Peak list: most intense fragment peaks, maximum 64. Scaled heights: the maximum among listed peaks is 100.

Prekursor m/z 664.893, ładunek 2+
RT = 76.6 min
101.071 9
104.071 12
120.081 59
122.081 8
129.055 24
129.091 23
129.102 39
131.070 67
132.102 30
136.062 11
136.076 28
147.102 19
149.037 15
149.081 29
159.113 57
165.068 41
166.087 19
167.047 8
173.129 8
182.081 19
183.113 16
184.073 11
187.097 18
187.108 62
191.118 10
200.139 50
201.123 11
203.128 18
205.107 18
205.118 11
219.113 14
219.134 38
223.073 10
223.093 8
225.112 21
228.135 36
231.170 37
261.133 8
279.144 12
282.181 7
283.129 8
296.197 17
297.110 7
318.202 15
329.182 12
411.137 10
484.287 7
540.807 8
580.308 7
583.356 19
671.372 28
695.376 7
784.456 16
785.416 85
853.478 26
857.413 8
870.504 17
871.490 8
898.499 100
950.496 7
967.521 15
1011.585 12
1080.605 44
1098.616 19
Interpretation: NIKQVSDLISVL
Probability correct: 99%
Runners-up: n/a
Monoisotopic mass: 1327.7711 Da; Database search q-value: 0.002; From protein: Probable ATP-dependent RNA helicase DDX5 (DDX5, P17844); Location: 449-460; Taxon: Homo sapiens; Measured neutral mass: 1327.771 Da
Labelled peaks:
132.10 y1
231.17 y2
318.20 y3
228.14 b2
484.29 b4
583.36 b5
785.42 b7
898.50 b8
1011.59 b9
1098.62 b10
1080.61 b10-H2O
540.81 b10-H2O²⁺
200.14 a2
870.50 a8
101.07 imm Q

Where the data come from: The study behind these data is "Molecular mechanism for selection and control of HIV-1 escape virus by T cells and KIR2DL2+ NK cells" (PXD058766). Organisms in this study: Homo sapiens and Human immunodeficiency virus 1. Note that the peptides were measured with no protease digestion. The data come from Q Exactive HF.